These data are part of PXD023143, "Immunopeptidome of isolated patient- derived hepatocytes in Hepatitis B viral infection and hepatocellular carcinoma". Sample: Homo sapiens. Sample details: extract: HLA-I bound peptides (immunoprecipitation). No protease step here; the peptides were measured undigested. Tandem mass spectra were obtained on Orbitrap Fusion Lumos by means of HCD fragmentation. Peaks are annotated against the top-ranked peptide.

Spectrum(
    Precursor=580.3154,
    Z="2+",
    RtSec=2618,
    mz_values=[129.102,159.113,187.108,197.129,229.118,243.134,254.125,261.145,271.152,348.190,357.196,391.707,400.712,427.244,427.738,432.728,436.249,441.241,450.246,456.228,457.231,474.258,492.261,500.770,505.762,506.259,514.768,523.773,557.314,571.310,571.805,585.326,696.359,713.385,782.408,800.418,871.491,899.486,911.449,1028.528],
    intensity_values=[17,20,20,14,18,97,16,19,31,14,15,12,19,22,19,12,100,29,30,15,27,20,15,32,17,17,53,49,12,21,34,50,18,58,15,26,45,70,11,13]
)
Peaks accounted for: SV-28 internal 159.113, SV internal 187.108, VE internal 229.118, y2-18 243.134, b2-17 254.125, y2 261.145, b2 271.152, b5-18(2+) 348.190, b5(2+) 357.196, b6-18(2+) 391.707, b6(2+) 400.712, b7-18(2+) 441.241, b7(2+) 450.246, b3 457.231, b8-18(2+) 505.762, b8-17(2+) 506.259, b8(2+) 514.768, p-18(2+) 571.310, p-17(2+) 571.805, b4 585.326, b5-17 696.359, b5 713.385, b6-18 782.408, b6 800.418, a7 871.491, b7 899.486, b8 1028.528
First choice: NRWKQSVEL
Est. probability: 99%
Other candidates: none
PTMs: none
Chemical formula: C51H82N16O15
Theoretical neutral mass: 1158.6146 Da
Error: +1.5 ppm
Share of listed intensity explained: 70%
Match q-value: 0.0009
Protein match: Clathrin heavy chain 1 (CLTC, Q00610)
Residues: 1519-1527
Taxon: Homo sapiens